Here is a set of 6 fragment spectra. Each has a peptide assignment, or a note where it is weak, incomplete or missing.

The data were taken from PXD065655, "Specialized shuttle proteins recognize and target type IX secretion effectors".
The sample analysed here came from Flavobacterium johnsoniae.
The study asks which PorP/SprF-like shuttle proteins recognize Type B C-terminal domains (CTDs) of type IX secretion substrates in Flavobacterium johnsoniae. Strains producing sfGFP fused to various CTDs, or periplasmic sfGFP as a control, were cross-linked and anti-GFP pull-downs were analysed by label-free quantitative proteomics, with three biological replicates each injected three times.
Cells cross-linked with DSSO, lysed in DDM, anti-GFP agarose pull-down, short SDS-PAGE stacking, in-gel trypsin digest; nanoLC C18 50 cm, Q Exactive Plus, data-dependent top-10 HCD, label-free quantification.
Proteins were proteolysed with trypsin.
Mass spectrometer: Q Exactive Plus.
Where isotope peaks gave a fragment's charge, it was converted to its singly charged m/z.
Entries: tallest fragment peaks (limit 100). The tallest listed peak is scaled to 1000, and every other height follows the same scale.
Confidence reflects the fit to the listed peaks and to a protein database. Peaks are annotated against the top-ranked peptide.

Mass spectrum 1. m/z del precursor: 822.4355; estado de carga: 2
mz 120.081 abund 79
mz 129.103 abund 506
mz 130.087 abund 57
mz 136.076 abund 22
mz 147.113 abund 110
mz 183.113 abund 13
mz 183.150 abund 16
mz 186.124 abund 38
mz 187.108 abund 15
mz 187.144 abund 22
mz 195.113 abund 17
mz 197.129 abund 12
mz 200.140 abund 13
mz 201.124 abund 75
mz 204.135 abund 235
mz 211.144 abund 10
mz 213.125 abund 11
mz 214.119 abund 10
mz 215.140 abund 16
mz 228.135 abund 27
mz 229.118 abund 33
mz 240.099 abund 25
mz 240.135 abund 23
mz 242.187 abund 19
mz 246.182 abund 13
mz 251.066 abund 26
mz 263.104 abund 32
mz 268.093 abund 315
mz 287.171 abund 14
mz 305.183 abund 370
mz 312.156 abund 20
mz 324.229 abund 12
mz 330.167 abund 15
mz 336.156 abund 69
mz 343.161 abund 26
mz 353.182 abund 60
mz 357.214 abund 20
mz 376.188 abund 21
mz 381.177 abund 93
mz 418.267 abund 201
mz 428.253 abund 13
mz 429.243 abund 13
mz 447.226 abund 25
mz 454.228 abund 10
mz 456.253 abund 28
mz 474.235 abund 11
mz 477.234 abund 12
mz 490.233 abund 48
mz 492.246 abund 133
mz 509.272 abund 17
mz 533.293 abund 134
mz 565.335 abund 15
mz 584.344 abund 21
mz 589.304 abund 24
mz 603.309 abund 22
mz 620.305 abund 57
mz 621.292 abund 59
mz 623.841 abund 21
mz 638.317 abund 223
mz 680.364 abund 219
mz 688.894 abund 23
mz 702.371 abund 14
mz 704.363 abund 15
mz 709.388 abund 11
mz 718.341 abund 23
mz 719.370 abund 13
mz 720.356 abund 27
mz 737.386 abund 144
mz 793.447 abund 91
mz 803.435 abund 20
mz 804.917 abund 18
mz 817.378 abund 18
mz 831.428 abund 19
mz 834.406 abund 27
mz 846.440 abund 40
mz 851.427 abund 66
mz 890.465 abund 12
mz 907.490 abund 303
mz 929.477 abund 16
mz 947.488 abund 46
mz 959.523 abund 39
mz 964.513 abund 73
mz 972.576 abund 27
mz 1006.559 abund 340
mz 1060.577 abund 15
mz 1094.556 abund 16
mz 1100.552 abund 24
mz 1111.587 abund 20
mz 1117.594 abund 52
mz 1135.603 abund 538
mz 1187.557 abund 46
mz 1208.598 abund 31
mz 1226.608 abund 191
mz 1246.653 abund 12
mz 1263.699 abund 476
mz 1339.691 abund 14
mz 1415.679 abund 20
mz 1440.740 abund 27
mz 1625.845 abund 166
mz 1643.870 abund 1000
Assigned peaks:
129.103 → y1-H2O
130.087 → y1-NH3
136.076 → imm. Y
147.113 → y1
186.124 → y2-H2O
187.108 → y2-NH3
201.124 → a2
204.135 → y2
229.118 → b2
343.161 → b3
418.267 → y4
720.356 → b6
793.447 → y7-NH3
817.378 → b7-NH3
834.406 → b7
907.490 → y8-NH3
1208.598 → b10-H2O
1226.608 → b10
1440.740 → b12
1643.870 → p
Leading candidate: N[+0.9840]LNTYLNYTKTLGK (weak, 45%); alternatively N[+0.9840]LNTYLNYTKLTGK (weak, 40%); alternatively NLN[+0.9840]TYLNYTKTLGK (very weak, 10%)

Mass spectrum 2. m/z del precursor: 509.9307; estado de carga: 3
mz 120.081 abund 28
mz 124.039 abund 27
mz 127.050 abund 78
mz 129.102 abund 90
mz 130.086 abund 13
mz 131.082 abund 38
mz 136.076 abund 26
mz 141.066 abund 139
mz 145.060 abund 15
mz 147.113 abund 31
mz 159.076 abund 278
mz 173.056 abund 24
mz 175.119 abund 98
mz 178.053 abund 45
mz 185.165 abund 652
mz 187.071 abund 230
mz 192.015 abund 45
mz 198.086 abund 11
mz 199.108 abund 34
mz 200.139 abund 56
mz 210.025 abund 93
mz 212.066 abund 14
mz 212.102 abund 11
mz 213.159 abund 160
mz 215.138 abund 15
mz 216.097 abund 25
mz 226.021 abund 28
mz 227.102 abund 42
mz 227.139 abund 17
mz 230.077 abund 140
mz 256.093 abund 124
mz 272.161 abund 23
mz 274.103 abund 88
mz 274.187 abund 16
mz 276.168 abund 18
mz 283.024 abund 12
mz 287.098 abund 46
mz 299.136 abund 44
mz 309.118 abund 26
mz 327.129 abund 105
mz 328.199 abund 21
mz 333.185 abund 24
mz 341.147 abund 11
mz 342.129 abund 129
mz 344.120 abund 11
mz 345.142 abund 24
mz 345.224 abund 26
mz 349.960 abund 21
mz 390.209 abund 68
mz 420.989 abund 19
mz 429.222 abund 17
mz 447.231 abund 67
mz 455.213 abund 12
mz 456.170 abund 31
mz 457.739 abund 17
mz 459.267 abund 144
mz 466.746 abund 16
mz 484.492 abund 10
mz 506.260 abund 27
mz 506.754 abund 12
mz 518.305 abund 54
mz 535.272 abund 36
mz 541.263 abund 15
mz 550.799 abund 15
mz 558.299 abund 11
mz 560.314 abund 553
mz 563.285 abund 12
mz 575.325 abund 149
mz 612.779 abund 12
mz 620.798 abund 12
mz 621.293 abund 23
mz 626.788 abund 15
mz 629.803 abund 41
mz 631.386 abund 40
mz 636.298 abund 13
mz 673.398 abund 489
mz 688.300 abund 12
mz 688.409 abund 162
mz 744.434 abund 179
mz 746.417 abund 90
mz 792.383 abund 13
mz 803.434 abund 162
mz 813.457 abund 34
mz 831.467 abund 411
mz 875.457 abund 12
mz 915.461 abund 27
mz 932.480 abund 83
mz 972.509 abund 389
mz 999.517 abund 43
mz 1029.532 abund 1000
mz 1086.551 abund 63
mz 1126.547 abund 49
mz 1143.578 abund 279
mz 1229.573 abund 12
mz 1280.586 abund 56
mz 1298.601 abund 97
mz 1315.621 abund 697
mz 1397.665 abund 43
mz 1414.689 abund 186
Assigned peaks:
145.060 → internal GD-CO
173.056 → internal GD
175.119 → y1
185.165 → a2
198.086 → internal NT-H2O
199.108 → internal PE-CO
212.102 → internal NP
213.159 → b2
216.097 → internal NT
227.102 → internal PE
230.077 → internal DN
276.168 → y2
287.098 → internal GDN
327.129 → internal DNP
341.147 → internal NPE
342.129 → internal PED
390.209 → y3
455.213 → internal PEDI
456.170 → internal DNPE
457.739 → y7-H2O++
466.746 → y7++
506.260 → y8-H2O++
506.754 → y8-NH3++
558.299 → y4-NH3
563.285 → y9-H2O++
575.325 → y4
620.798 → y10-H2O++
621.293 → y10-NH3++
629.803 → y10++
688.409 → y5
803.434 → y6
915.461 → y7-NH3
932.480 → y7
1029.532 → y8
1126.547 → y9-NH3
1143.578 → y9
1298.601 → y11-NH3
1315.621 → y11
1397.665 → y12-NH3
1414.689 → y12
Leading candidate: IVGDNPEDIK[+57.0215]NTR (weak, 60%)

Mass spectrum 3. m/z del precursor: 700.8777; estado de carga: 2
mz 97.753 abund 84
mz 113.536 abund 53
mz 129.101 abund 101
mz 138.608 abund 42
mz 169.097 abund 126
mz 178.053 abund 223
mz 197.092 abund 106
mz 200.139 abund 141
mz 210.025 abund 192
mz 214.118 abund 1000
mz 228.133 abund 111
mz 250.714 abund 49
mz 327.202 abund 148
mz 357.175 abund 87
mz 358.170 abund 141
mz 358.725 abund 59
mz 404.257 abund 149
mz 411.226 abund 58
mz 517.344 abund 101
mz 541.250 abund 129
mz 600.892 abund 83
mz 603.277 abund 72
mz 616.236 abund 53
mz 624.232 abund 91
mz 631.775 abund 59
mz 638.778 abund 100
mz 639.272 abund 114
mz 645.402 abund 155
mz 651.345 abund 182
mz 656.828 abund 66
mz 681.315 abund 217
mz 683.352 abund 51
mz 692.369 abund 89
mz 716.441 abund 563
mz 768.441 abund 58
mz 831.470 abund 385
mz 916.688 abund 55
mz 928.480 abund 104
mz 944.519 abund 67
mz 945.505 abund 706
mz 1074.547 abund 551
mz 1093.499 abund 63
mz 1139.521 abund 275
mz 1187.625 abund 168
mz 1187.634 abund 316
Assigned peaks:
129.101 → y1-H2O
197.092 → b2-NH3
200.139 → internal NL-CO
214.118 → b2
228.133 → internal NL
327.202 → b3
357.175 → internal NLE
358.725 → y6++
404.257 → y3
517.344 → y4
645.402 → y5
651.345 → y11++
692.369 → p-NH3++
716.441 → y6
831.470 → y7
928.480 → y8-NH3
945.505 → y8
1074.547 → y9
1187.634 → y10
Leading candidate: VNLENN[+0.9840]AQITRK (very strong, 99%)
Matched intensity: 65%

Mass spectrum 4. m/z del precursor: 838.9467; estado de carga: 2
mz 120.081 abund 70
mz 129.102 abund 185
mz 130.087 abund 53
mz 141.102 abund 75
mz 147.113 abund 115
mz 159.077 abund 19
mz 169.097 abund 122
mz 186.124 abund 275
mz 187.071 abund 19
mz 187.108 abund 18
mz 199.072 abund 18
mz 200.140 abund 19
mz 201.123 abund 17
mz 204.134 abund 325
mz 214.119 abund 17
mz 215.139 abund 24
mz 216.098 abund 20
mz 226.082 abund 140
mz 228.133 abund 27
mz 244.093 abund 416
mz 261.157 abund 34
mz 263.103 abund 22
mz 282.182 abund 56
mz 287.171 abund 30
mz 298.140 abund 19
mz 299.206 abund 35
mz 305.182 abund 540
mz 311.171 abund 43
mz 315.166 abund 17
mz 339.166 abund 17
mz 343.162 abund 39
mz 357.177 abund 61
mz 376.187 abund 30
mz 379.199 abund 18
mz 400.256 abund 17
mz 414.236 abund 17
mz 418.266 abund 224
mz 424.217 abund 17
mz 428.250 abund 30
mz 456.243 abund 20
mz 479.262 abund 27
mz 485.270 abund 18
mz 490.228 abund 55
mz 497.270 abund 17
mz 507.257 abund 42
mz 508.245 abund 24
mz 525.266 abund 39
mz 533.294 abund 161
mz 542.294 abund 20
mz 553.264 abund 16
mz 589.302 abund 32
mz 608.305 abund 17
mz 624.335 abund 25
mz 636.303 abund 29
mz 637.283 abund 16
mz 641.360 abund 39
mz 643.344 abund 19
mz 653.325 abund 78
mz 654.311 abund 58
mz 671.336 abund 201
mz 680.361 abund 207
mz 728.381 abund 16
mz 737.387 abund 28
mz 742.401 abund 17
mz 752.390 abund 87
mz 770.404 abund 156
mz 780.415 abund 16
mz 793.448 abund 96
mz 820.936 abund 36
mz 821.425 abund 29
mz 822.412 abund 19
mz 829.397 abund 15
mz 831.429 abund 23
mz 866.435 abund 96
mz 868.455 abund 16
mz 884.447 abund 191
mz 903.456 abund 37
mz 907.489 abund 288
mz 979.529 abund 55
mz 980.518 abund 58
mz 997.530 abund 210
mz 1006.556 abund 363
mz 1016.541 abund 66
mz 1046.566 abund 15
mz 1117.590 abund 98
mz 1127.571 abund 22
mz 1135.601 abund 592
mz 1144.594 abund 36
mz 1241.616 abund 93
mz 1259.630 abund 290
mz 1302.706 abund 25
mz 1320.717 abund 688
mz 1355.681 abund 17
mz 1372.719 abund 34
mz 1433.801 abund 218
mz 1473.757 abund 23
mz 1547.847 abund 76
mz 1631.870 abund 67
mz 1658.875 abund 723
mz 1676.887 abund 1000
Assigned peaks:
120.081 → imm. F
129.102 → y1-H2O
130.087 → y1-NH3
147.113 → y1
159.077 → internal TG
186.124 → y2-H2O
187.108 → y2-NH3
200.140 → internal NI-CO
204.134 → y2
214.119 → internal VN
215.139 → internal IT
216.098 → a2
226.082 → b2-H2O
228.133 → internal NI
244.093 → b2
263.103 → internal FD
287.171 → y3-H2O
299.206 → internal IK[+57.0215]
305.182 → y3
315.166 → internal K[+57.0215]E
339.166 → b3-H2O
343.162 → internal EVN
357.177 → b3
376.187 → internal IFD
400.256 → y4-H2O
414.236 → internal K[+57.0215]EV
418.266 → y4
428.250 → internal IK[+57.0215]E
456.243 → internal EVNI
490.228 → internal NIFD
525.266 → b4-NH3
533.294 → y5
542.294 → b4
643.344 → a5
653.325 → b5-H2O
654.311 → b5-NH3
671.336 → b5
680.361 → y6
728.381 → b12-H2O++
737.387 → b12++
752.390 → b6-H2O
770.404 → b6
793.448 → y7
866.435 → b7-H2O
884.447 → b7
907.489 → y8
979.529 → b8-H2O
997.530 → b8
1006.556 → y9
1117.590 → y10-H2O
1127.571 → b9-NH3
1135.601 → y10
1144.594 → b9
1241.616 → b10-H2O
1259.630 → b10
1302.706 → y11-H2O
1320.717 → y11
1355.681 → b11-NH3
1372.719 → b11
1433.801 → y12
1473.757 → b12
1547.847 → y13
1676.887 → p
Leading candidate: ENIK[+57.0215]EVNIFDITGK (moderate, 75%)

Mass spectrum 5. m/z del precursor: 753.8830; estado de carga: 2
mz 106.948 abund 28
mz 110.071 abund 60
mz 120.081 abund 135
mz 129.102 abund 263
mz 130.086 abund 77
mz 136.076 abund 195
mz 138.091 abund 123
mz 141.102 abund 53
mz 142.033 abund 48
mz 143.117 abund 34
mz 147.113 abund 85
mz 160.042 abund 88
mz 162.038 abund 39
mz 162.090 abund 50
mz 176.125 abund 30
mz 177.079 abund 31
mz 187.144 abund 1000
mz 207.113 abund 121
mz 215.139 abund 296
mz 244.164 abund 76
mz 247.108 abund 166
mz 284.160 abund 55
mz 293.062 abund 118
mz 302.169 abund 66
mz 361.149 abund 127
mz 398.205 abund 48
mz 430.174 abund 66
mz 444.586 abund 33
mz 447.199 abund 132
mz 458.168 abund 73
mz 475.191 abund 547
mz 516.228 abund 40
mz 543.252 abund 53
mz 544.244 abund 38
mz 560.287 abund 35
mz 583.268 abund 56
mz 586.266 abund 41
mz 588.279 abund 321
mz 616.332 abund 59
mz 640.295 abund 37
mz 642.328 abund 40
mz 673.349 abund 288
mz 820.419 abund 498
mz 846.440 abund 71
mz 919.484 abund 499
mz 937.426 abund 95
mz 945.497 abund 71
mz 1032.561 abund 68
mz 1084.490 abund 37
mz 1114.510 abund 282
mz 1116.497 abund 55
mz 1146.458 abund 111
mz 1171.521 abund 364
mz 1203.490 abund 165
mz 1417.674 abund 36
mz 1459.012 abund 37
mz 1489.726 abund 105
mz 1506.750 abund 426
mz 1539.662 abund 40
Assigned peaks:
120.081 → imm. F
129.102 → y1-H2O
130.086 → y1-NH3
136.076 → imm. Y
147.113 → y1
162.090 → a1
247.108 → b2
361.149 → b3
398.205 → internal GPDK
447.199 → a4
458.168 → b4-NH3
475.191 → b4
588.279 → b5
616.332 → y5
673.349 → y6
820.419 → y7
919.484 → y8
1032.561 → y9
1506.750 → p
Leading candidate: [+26.0157]-YGNNIVFGPDKEK (strong, 85%)
Matched intensity: 49%

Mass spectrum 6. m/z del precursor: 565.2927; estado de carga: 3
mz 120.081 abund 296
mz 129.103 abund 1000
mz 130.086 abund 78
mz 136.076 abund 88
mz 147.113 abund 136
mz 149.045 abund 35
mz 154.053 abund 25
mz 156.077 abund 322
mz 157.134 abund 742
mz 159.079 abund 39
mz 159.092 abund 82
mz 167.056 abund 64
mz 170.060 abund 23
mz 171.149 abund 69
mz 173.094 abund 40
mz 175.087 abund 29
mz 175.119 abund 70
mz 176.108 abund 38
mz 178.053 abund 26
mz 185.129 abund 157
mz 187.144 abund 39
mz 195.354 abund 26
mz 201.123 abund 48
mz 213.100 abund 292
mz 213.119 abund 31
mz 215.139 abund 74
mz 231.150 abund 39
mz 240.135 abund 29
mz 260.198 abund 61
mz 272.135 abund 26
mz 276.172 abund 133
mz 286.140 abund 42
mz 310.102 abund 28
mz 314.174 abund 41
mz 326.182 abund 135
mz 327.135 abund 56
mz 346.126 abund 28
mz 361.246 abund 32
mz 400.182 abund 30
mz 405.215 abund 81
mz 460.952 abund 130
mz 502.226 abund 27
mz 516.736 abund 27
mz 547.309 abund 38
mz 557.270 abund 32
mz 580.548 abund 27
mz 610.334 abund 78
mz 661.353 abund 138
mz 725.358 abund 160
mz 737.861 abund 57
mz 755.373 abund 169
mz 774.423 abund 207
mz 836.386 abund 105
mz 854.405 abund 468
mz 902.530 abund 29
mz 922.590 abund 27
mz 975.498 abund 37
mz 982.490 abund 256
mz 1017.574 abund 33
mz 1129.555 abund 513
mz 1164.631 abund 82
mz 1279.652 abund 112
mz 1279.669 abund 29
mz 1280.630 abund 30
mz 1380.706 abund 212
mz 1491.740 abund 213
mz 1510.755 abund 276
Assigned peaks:
120.081 → imm. F
129.103 → y1-H2O
130.086 → y1-NH3
147.113 → y1
157.134 → a2
185.129 → b2
187.144 → internal TL-CO
215.139 → internal TL
260.198 → y2
314.174 → b3
346.126 → internal ETD
361.246 → y3
547.309 → y4
661.353 → y5
755.373 → y12++
902.530 → y7
1017.574 → y8
1129.555 → b10-H2O
1164.631 → y9
1279.652 → y10
1380.706 → y11
1491.740 → y12-H2O
Leading candidate: AIETDFDKINE[+57.0215]TLK (strong, 90%)
Matched intensity: 52%